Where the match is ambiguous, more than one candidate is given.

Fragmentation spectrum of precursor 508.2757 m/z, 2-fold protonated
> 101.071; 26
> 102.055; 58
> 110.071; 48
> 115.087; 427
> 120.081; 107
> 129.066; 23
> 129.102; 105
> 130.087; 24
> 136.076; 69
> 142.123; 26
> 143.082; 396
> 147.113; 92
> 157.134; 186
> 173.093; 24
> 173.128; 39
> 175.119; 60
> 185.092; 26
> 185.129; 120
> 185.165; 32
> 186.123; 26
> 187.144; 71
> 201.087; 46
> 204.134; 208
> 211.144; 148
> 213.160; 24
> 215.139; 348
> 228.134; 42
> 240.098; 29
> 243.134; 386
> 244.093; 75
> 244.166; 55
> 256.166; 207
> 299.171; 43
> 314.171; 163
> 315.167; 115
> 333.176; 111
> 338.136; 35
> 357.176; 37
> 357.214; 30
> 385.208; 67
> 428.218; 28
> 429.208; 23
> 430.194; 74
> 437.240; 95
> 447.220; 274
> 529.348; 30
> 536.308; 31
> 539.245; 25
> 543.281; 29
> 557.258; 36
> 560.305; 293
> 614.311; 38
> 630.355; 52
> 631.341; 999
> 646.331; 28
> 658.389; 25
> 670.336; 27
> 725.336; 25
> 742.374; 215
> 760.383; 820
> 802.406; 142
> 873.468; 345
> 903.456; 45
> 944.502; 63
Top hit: AALEALNEGK
Est. probability: 0.99
Lower-ranked matches: none in contention
Mods: none
Calculated mass: 1014.5346 Da
Precursor mass error: +2.2 ppm
Explained intensity: 83%
Cleavages seen: 9 of 9
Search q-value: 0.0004
Source protein: Unnamed protein product (BTH_II1998, Q2T3Q7)
Protein positions: 125-134
Organism: Burkholderia thailandensis
Observed mass: 1014.537 Da
Assigned peaks:
* 102.055 = E immonium
* 115.087 = a2
* 129.102 = y1-H2O
* 130.087 = y1-NH3
* 143.082 = b2
* 147.113 = y1
* 157.134 = AL-CO internal
* 173.093 = EA-CO internal
* 185.129 = AL internal
* 186.123 = y2-H2O
* 201.087 = EA internal
* 204.134 = y2
* 215.139 = LE-CO internal
* 228.134 = LN internal
* 243.134 = LE internal
* 244.093 = NE internal
* 256.166 = b3
* 299.171 = ALN internal
* 314.171 = ALE internal
* 315.167 = y3-H2O
* 333.176 = y3
* 357.176 = LNE internal
* 357.214 = a4
* 385.208 = b4
* 429.208 = y4-H2O
* 430.194 = y4-NH3
* 437.240 = y8++
* 447.220 = y4
* 543.281 = y5-NH3
* 560.305 = y5
* 614.311 = y6-NH3
* 631.341 = y6
* 742.374 = y7-H2O
* 760.383 = y7
* 873.468 = y8
* 944.502 = y9

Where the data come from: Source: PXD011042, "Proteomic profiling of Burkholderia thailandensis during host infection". The study covers Homo sapiens and Burkholderia thailandensis. Sample details: extract: total lysate (input); fraction: gel band 10. Proteolysis: trypsin. Spectra from Q Exactive.